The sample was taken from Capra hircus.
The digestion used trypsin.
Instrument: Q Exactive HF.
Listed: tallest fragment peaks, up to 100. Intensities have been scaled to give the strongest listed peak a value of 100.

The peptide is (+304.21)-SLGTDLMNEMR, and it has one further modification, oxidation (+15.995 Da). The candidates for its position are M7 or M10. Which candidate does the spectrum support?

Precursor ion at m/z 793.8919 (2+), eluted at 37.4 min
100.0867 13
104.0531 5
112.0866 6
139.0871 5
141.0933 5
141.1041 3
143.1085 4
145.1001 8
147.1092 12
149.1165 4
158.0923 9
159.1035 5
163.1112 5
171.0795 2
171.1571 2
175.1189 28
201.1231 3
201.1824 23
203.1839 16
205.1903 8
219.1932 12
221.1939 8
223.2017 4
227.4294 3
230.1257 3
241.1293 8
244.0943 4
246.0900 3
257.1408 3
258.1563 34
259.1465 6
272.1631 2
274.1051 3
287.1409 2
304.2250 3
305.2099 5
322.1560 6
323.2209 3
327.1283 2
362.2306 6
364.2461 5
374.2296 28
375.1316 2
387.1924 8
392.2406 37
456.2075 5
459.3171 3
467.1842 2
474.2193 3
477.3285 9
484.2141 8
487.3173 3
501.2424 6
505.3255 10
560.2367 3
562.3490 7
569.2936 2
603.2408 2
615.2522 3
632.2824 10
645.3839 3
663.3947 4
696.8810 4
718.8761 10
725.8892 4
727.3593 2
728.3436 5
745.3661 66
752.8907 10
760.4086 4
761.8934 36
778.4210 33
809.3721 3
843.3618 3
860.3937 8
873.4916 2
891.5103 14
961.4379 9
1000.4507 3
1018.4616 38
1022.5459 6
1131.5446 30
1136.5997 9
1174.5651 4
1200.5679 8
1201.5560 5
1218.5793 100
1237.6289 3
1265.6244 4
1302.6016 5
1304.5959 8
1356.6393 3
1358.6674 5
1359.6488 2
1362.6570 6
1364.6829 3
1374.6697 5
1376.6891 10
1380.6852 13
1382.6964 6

With the modification on M10 there is a fit to y2+ at 322.1560, b7+ at 1022.5459 and b8+ at 1136.5997; with it on M7 there is not. Position of the modification: M10. Written out: (+304.21)-SLGTDLMNEM(+15.99)R.

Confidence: 0.99
Peak identities: M immonium (104.0531), R-NH3 immonium (112.0866), y1-NH3+ (158.0923), y1+ (175.1189), y2-CH4SO+ (258.1563), int. GTD (274.1051), tag ion (305.2099), y2+ (322.1560), a1+ (364.2461), int. MNE (375.1316), b1+ (392.2406), a2+ (477.3285), b2-H2O+ (487.3173), y4-CH4SO+ (501.2424), b2+ (505.3255), b3+ (562.3490), y5-CH4SO+ (632.2824), b4-H2O+ (645.3839), b4+ (663.3947), y6-CH4SO+ (745.3661), b5-H2O+ (760.4086), prec-CH4SO++ (761.8934), b5+ (778.4210), y6+ (809.3721), y7-CH4SO+ (860.3937), b6-H2O+ (873.4916), b6+ (891.5103), y8-CH4SO+ (961.4379), y9-CH4SO+ (1018.4616), b7+ (1022.5459), y10-CH4SO+ (1131.5446), b8+ (1136.5997), a9+ (1237.6289), b9+ (1265.6244)